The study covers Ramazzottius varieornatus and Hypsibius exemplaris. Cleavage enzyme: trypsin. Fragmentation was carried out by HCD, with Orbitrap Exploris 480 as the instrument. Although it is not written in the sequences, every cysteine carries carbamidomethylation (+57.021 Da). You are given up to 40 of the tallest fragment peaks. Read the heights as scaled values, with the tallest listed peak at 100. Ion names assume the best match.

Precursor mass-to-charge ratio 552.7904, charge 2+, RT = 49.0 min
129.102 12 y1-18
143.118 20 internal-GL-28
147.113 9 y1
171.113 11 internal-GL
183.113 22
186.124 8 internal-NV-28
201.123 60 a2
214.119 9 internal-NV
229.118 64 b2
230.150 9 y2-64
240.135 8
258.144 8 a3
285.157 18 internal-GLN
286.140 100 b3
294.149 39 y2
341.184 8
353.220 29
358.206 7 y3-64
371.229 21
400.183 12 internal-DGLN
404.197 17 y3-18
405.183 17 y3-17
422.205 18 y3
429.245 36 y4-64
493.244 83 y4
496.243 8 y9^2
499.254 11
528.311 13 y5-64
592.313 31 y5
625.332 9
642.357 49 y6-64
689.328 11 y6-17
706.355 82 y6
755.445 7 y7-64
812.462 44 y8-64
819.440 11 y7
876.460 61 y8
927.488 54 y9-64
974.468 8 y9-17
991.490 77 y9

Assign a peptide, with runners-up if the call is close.
IDGLNVAQM(ox)K (secure, 99%)

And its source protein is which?
HSP90-1 (RvY_05327-1, A0A1D1UUN8, Ramazzottius varieornatus), residues 66 to 75.